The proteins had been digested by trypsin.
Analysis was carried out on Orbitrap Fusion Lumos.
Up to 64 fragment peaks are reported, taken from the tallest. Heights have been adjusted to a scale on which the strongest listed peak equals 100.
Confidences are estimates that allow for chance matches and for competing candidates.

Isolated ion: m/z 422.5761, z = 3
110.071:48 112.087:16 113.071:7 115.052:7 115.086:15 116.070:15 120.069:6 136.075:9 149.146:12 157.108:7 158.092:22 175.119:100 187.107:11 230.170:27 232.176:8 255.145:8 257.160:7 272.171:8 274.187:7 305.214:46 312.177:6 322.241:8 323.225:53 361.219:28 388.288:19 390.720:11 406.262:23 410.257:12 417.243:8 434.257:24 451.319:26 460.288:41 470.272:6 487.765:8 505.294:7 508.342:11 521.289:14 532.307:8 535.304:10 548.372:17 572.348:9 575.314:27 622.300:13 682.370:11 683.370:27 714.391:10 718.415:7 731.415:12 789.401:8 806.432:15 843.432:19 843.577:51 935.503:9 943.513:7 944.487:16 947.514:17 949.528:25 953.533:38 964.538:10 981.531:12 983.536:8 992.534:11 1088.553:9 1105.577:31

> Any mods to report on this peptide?
Yes. The peptide carries the following: a TMTpro tag on the N-terminus.

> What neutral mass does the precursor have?
It is 1264.706 Da, since (m/z − 1.00728) × 3 gives that value.

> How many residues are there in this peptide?
8 residues.

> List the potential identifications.
(+304.21)-TERDVSVR (confidence 99%)

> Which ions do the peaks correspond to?
175.12 y1, 274.19 y2, 361.22 y3, 460.29 y4, 575.31 y5, 731.42 y6, 406.26 b1, 535.30 b2, 806.43 b4, 992.53 b6, 157.11 y1-18, 158.09 y1-17, 257.16 y2-17, 714.39 y6-17, 843.43 y7-17, 789.40 b4-17, 487.77 b6-18^2, 964.54 a6, 112.09 imm. R-17, 305.21 whole tag

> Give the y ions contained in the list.
y1, y2, y3, y4, y5 and y6.

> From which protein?
AP-2 complex subunit alpha-1 (Ap2a1, P17426), residues 379 to 386 (shared; other genes: 1).

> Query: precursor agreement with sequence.
m/z (calc) = 422.5759; error = +0.4 ppm.

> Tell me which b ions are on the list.
b1, b2, b4 and b6.